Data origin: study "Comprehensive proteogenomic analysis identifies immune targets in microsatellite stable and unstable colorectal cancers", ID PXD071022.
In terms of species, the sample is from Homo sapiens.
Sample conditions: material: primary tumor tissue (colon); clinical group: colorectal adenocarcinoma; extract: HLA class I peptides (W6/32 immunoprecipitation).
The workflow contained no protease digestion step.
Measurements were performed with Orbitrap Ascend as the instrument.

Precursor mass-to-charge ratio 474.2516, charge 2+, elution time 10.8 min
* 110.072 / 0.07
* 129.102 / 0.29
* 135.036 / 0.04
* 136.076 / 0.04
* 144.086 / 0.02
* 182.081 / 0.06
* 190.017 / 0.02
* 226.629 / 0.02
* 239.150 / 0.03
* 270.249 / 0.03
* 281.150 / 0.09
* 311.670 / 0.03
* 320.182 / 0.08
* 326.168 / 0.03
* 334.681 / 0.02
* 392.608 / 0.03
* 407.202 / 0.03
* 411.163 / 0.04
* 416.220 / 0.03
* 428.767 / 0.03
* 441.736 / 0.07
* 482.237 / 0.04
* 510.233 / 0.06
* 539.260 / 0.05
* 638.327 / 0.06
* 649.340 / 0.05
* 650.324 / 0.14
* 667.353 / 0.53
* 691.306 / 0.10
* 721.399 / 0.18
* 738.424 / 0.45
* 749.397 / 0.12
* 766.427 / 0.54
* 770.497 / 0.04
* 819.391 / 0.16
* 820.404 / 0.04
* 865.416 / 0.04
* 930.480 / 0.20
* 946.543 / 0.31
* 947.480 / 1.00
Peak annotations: 182.081: y1 +Y; 281.150: y2 +V; 691.306: y6; 667.353: b6; 766.427: b7 +V; 649.340: b6-H2O; 650.324: b6-NH3; 749.397: b7-NH3; 738.424: a7; 411.163: DTGH internal; 110.072: imm(H); 136.076: imm(Y)
Leading candidate: KKDTGHVY
ID confidence: high, 95%
Modified residues: none
Molecular formula: C42H66N12O13
Monoisotopic mass: 946.4872 Da
Backbone bonds with an ion: 3 of 7
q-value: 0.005
Protein match: Serine/threonine-protein kinase 38 (STK38, Q15208)
Neutral mass: 946.489 Da
Order not fixed by the main ion series: D3-H6